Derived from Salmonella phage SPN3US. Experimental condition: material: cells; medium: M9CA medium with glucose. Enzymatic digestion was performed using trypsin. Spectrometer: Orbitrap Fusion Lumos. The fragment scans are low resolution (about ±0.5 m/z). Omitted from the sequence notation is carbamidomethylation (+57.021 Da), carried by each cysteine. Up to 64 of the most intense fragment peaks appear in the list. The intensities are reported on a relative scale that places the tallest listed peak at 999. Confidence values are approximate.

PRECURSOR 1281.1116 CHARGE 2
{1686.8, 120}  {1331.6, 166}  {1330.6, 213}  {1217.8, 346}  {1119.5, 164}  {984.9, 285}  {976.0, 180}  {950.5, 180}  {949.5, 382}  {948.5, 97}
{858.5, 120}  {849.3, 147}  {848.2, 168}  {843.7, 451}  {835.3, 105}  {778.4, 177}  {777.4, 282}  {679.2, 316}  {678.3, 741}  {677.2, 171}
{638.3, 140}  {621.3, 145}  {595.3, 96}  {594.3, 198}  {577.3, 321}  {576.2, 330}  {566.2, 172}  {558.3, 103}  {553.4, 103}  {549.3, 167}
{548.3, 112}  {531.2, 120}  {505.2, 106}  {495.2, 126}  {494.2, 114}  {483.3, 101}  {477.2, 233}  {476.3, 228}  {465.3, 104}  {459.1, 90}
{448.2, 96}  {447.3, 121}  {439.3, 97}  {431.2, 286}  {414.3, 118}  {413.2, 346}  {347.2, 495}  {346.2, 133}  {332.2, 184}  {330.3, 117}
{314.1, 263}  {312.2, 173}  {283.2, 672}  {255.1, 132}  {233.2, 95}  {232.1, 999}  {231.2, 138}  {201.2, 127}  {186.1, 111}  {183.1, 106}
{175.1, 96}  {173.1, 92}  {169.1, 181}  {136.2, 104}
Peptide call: VTETYPANPNGSPNGITAVTTEN(deam)GR (prob. 98%)
Modifications: deamidation on N23
Error: +1.8 ppm
Matched intensity: 57%
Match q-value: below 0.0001
Measured neutral mass: 2560.209 Da
Annotation:
* 232.1 = y2
* 678.3 = y6
* 347.2 = y3
* 843.7 = y17(2+)
* 949.5 = y9
* 413.2 = b4-18
* 576.2 = b5-18
* 577.3 = y5
* 679.2 = y6 13C
* 431.2 = b4
* 777.4 = y7
* 476.3 = y4
* 1330.6 = y13
* 594.3 = b5
* 950.5 = y9 13C
* 778.4 = y7 13C
* 312.2 = b3-18
* 566.2 = a5
* 1331.6 = y13 13C
* 1119.5 = y11
* 201.2 = b2
* 858.5 = b8-18
* 414.3 = b4-18 13C
* 183.1 = b2-18
* 136.2 = imm(Y)
* 595.3 = b5 13C
* 175.1 = y1
* 173.1 = a2
* 459.1 = y4-17